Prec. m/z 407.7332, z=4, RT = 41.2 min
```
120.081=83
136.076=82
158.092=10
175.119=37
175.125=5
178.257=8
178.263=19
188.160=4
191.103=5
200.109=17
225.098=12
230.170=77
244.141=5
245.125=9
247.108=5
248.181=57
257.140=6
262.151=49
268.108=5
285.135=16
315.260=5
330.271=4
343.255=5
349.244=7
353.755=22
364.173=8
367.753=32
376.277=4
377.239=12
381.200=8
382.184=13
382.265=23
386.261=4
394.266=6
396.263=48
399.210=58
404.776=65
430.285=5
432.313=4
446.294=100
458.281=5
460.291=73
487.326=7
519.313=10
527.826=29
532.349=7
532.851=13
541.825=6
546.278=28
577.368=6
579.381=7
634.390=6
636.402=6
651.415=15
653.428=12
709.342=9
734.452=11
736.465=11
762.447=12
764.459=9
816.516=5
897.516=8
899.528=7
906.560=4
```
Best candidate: [+229.1629]-FK[+229.1629]GQYFHSR [0.99]
PTMs: a TMT 6/10/11-plex tag on the N-terminus and a TMT 6/10/11-plex tag on K2
Molecular formula: C71[13C]8H116N18[15N]2O17
Theoretical neutral mass: 1626.9036 Da
Mass error: +0.0 ppm
Explained intensity: 56%
Bonds covered: 8 of 8
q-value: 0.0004
Annotated peaks: 120.081 -> immonium F, 136.076 -> immonium Y, 158.092 -> y1-NH3+, 175.119 -> y1+, 191.103 -> y3-H2O++, 200.109 -> y3++, 225.098 -> int HS, 230.170 -> tag ion, 244.141 -> y2-H2O+, 245.125 -> y2-NH3+, 257.140 -> int FH-CO, 262.151 -> y2+, 285.135 -> int FH, 349.244 -> a1+, 367.753 -> b2++, 377.239 -> b1+, 381.200 -> y3-H2O+, 382.184 -> y3-NH3+, 396.263 -> b3++, 399.210 -> y3+, 460.291 -> b4++, 541.825 -> b5++, 546.278 -> y4+, 709.342 -> y5+

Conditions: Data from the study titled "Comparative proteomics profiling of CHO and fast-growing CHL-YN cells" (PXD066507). The sample was obtained from Cricetulus griseus. Sample details: tmt channels: CHO-K1-IgG cells, CHL-YN-IgG cells, lung tissue (triplicates); fraction: 23. Digestion protease: trypsin. The instrument in this experiment was Orbitrap Fusion Lumos; ions were fragmented by HCD.